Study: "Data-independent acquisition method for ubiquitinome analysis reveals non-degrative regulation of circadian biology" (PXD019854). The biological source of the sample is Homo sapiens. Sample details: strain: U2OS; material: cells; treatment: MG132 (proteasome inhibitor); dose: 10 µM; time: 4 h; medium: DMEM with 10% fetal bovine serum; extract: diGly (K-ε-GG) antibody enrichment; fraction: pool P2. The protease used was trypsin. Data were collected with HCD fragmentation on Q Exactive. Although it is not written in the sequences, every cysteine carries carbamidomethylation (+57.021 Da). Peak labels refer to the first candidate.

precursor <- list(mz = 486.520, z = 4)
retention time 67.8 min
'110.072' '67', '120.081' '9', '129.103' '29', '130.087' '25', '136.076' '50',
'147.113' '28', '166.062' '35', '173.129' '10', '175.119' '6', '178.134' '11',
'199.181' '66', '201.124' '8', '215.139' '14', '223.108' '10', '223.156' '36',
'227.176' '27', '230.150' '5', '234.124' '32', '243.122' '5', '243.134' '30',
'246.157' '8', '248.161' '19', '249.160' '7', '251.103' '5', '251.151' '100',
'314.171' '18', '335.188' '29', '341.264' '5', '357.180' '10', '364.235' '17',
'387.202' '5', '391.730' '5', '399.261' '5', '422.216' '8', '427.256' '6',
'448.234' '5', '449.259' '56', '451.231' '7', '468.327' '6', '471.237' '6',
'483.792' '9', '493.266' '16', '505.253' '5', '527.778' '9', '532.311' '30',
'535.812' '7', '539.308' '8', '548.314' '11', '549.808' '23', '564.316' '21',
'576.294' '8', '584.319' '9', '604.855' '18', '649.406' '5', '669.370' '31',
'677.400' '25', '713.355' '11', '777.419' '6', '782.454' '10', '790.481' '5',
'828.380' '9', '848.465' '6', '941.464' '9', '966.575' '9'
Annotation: Imm-H 110.072, Imm-Y 136.076, y1 175.119, a2 199.181, b2 227.176, y5²⁺ 357.180, int SGK[GG] 387.202, y3 448.234, y7²⁺ 471.237, y8²⁺ 527.778, y4 576.294, y9²⁺ 584.319, y5 713.355, y12²⁺ 777.419, y6 828.380, y7 941.464
Proposed sequence: LIYSGK[GG]LLLDHQCLR
Confidence in the match: very strong, 99%
Modifications: a diglycine remnant of ubiquitin on K6; Chemical formula: C86H143N25O24S; Cleavages seen: 10 of 14; Stretches of unproven order: S4-K6, C13-L14